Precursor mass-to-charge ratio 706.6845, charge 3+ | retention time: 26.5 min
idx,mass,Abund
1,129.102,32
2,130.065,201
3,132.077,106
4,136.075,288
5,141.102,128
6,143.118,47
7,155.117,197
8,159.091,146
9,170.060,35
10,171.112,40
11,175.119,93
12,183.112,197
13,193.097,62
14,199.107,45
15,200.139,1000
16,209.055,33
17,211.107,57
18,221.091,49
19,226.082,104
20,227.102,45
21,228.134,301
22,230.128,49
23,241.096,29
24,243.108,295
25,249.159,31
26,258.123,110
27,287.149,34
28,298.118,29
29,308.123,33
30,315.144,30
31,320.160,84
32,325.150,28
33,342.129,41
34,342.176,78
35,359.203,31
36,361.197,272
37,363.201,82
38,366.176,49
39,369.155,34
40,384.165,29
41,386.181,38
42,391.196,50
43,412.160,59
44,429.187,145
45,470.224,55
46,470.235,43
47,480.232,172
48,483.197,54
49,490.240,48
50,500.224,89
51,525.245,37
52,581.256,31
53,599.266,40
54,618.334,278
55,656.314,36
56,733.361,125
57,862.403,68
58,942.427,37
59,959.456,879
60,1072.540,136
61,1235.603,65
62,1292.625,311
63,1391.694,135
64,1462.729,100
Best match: NINQWAVGYIPEDKEWR (high, 99%)
Calculated monoisotopic mass: 2117.0330 Da | Source protein: Nitrite oxidoreductase subunit B (narH, Q1PZD5) | Protein positions: 124-140 | Organism: Kuenenia stuttgartiensis | Observed mass: 2117.032 Da | Order not fixed by the main ion series: N1-I2
Fragment assignments: 175.12 (y1), 361.20 (y2), 490.24 (y3), 618.33 (y4), 733.36 (y5), 862.40 (y6), 959.46 (y7), 480.23 (y7++), 1072.54 (y8), 1235.60 (y9), 1292.63 (y10), 1391.69 (y11), 1462.73 (y12), 228.13 (b2), 342.18 (b3), 470.24 (b4), 656.31 (b5), 942.43 (y7-NH3), 211.11 (b2-NH3), 325.15 (b3-NH3), 200.14 (a2), 143.12 (AV-CO internal), 171.11 (AV internal), 193.10 (GY-CO internal), 199.11 (PE-CO internal), 221.09 (GY internal), 227.10 (PE internal), 230.13 (WA-CO internal), 243.11 (NQ internal), 258.12 (WA internal), 287.15 (QW-CO internal), 315.14 (QW internal), 320.16 (VGY internal), 342.13 (PED internal), 386.18 (QWA internal), 391.20 (AVGY internal), 429.19 (NQW internal), 470.22 (PEDK internal), 500.22 (NQWA internal), 599.27 (PEDKE internal), 136.08 (imm. Y), 159.09 (imm. W)

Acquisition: The study's record names Candidatus Kuenenia stuttgartensis and Candidatus Brocadia sapporoensis. The sample: material: enrichment culture biomass. Cleavage enzyme: trypsin. Peptides were fragmented with HCD and the spectra were recorded on Q Exactive.